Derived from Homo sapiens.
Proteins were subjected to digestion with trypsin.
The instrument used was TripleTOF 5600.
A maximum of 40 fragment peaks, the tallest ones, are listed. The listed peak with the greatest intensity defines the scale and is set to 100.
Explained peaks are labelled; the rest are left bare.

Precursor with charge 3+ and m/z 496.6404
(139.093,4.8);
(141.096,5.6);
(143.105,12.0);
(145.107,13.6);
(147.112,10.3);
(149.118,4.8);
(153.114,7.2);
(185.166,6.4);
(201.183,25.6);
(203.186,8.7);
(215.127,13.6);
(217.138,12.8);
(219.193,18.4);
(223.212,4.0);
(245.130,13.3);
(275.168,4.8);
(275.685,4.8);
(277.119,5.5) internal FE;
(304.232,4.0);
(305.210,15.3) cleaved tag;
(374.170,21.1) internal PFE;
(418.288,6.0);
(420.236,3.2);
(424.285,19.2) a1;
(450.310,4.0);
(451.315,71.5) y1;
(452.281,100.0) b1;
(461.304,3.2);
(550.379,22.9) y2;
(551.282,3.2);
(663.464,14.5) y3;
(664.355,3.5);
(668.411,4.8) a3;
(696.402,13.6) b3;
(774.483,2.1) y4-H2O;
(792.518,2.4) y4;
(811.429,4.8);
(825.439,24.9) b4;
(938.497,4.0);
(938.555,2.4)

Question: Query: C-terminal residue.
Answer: K = lysine.

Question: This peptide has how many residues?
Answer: 7 residues in total.

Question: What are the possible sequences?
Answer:
1. [+304.2054]-FPFELVK[+304.2054], fairly high
2. [+304.2054]-FPFEIVK[+304.2054], very low
I/L variants: identical fragment masses.

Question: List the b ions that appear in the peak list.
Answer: b1, b3 and b4.

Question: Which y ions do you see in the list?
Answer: y1, y2, y3 and y4.

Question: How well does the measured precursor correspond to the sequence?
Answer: Using the theoretical m/z of 496.6409, one obtains an error of -1.0 ppm.